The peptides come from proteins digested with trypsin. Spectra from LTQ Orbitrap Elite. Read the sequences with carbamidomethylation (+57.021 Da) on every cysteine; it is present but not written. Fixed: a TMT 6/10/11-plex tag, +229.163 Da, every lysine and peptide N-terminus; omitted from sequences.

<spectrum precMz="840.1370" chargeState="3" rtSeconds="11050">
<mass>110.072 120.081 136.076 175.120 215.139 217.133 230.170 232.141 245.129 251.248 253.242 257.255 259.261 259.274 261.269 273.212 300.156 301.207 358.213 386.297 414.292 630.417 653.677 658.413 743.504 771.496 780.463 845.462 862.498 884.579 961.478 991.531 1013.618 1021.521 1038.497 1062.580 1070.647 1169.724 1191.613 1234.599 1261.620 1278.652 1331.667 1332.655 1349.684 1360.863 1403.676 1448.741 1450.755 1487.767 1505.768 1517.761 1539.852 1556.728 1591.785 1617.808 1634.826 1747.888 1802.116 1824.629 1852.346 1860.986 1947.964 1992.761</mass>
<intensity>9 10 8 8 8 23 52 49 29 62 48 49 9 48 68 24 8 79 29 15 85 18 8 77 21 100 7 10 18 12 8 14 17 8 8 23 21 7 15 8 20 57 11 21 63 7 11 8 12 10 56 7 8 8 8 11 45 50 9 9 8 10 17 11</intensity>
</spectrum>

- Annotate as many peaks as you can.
  175.120 y1 +R
232.141 y2 +G
862.498 y6
991.531 y7 +E
1062.580 y8 +A
1191.613 y9 +E
1278.652 y10 +S
1349.684 y11 +A
1448.741 y12 +V
1505.768 y13 +G
1634.826 y14 +E
1747.888 y15 +I
1860.986 y16 +L
301.207 b1 +A
414.292 b2 +L
658.413 b4 +PF
771.496 b5 +L
884.579 b6 +I
1013.618 b7 +E
1070.647 b8 +G
1169.724 b9 +V
845.462 y6-NH3
1261.620 y10-NH3
1331.667 y11-H2O
1332.655 y11-NH3
1487.767 y13-H2O
1617.808 y14-NH3
273.212 a1
386.297 a2
630.417 a4
743.504 a5
217.133 int(PF-CO)
245.129 int(PF)
300.156 int(IEG)
358.213 int(LPF)
120.081 immonium F
230.170 tag ion

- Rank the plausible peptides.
  1) ALPFLIEGVASEAEGTKDGR - 99%

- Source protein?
  Aspartate beta-hydroxylase (MGAL_10B069018, A0A8B6BDF7), residues 816 to 835.